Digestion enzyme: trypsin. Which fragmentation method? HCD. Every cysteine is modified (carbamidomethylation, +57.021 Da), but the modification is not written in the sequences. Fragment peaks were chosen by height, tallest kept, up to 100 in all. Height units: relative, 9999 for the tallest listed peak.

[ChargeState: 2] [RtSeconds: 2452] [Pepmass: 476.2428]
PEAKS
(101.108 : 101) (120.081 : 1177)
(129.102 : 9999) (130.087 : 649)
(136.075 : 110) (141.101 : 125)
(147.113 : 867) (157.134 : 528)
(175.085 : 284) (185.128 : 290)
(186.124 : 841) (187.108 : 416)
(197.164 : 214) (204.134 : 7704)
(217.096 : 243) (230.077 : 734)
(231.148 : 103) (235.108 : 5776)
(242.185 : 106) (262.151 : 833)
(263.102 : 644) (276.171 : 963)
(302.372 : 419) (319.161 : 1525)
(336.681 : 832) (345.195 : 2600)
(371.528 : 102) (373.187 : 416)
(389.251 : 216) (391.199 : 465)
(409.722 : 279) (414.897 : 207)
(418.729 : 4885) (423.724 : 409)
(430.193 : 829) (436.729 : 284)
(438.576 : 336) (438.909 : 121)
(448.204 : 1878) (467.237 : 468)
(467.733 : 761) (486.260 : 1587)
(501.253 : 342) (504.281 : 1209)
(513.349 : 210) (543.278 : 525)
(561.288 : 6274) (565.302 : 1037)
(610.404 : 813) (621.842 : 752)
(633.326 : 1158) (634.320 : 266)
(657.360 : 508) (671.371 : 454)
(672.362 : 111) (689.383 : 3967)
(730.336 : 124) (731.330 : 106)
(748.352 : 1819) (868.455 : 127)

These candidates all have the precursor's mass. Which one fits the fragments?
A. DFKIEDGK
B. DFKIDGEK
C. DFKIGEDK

DFKIEDGK (A).

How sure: 0.99
Fragment ions: [(147.11, "y1"), (204.13, "y2"), (319.16, "y3"), (448.20, "y4"), (561.29, "y5"), (689.38, "y6"), (345.20, "y6++"), (418.73, "y7++"), (263.10, "b2"), (391.20, "b3"), (504.28, "b4"), (633.33, "b5"), (748.35, "b6"), (129.10, "y1-H2O"), (130.09, "y1-NH3"), (186.12, "y2-H2O"), (187.11, "y2-NH3"), (430.19, "y4-H2O"), (543.28, "y5-H2O"), (671.37, "y6-H2O"), (672.36, "y6-NH3"), (336.68, "y6-NH3++"), (409.72, "y7-H2O++"), (373.19, "b3-H2O"), (730.34, "b6-H2O"), (731.33, "b6-NH3"), (235.11, "a2"), (467.24, "prec-H2O++"), (467.73, "prec-NH3++"), (242.19, "int KI"), (276.17, "int FK"), (486.26, "int KIED"), (101.11, "imm(K)"), (120.08, "imm(F)")]